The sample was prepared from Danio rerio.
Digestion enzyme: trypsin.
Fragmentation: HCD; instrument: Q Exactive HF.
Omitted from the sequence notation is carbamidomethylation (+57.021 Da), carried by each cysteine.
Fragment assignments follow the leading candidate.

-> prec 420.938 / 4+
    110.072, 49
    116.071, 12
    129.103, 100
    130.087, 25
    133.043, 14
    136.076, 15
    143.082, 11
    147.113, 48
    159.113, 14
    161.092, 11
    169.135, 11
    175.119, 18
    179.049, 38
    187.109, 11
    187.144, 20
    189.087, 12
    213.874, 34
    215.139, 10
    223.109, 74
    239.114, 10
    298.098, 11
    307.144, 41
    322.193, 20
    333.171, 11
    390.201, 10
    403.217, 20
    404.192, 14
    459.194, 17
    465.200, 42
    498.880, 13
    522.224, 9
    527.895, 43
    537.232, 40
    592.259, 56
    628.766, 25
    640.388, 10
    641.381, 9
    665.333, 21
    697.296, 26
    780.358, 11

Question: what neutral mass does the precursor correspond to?
A neutral mass of 1679.723 Da follows from (m/z − 1.00728) × 4.

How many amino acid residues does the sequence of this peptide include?
14 residues long.

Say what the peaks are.
y1 +K 147.113, y2 +C 307.144, y4 +TE 537.232, y5 +K 665.333, y5²⁺ 333.171, y6 +D 780.358, y10²⁺ 628.766, y11²⁺ +H 697.296, y11³⁺ 465.200, y12³⁺ +T 498.880, y13³⁺ +S 527.895, b2 +VS 187.109, y1-H2O 129.103, y1-NH3 130.087, a2 159.113, int. ST-CO 161.092, int. ST 189.087, int. TH 239.114, int. HC 298.098, immonium H 110.072, immonium C(cam) 133.043

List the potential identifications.
VSTHCTNTDKTECK (99%)